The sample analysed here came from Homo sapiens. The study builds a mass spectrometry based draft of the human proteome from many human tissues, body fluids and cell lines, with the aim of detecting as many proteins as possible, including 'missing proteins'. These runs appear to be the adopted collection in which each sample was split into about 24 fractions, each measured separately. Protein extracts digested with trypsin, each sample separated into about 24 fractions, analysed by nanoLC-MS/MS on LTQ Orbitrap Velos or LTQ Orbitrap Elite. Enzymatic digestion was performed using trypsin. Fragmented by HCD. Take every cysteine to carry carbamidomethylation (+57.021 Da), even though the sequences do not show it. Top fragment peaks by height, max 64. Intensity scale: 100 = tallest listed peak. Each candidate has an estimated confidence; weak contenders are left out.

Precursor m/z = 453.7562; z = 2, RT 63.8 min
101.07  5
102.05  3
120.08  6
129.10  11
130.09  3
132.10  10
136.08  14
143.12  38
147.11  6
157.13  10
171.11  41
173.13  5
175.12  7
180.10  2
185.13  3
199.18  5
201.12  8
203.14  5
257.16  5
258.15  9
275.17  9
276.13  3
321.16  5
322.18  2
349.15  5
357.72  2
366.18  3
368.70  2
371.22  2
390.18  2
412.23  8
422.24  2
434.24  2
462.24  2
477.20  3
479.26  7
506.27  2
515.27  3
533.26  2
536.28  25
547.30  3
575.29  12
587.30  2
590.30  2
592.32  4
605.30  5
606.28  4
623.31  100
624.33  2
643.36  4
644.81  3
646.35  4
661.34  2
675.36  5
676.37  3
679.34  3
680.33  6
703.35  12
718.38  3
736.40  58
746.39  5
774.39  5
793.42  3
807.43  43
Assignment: VAISGGFQK (almost certain)
PTMs: none
Precursor error: +0.9 ppm
Share of listed intensity explained: 72%
Protein: Baculoviral IAP repeat-containing protein 1 (NAIP, Q13075)
Position in protein: 1285-1293
Stretches of unproven order: none
Annotation:
101.07  5 "immonium Q"
102.05  3 "?"
120.08  6 "immonium F"
129.10  11 "y1-H2O"
130.09  3 "y1-NH3"
132.10  10 "?"
136.08  14 "?"
143.12  38 "a2"
147.11  6 "y1"
157.13  10 "internal-AI-CO"
171.11  41 "b2"
173.13  5 "internal-IS-CO"
175.12  7 "?"
180.10  2 "?"
185.13  3 "internal-AI"
199.18  5 "?"
201.12  8 "internal-IS"
203.14  5 "?"
257.16  5 "y2-H2O"
258.15  9 "y2-NH3"
275.17  9 "y2"
276.13  3 "internal-FQ"
321.16  5 "?"
322.18  2 "?"
349.15  5 "internal-SGGF"
357.72  2 "?"
366.18  3 "?"
368.70  2 "y7^2"
371.22  2 "?"
390.18  2 "internal-GGFQ"
412.23  8 "?"
422.24  2 "y3"
434.24  2 "?"
462.24  2 "y4-NH3"
477.20  3 "?"
479.26  7 "y4"
506.27  2 "?"
515.27  3 "?"
533.26  2 "?"
536.28  25 "y5"
547.30  3 "?"
575.29  12 "?"
587.30  2 "?"
590.30  2 "?"
592.32  4 "?"
605.30  5 "y6-H2O"
606.28  4 "y6-NH3"
623.31  100 "y6"
624.33  2 "?"
643.36  4 "?"
644.81  3 "?"
646.35  4 "?"
661.34  2 "?"
675.36  5 "?"
676.37  3 "?"
679.34  3 "?"
680.33  6 "?"
703.35  12 "?"
718.38  3 "?"
736.40  58 "y7"
746.39  5 "?"
774.39  5 "?"
793.42  3 "?"
807.43  43 "y8"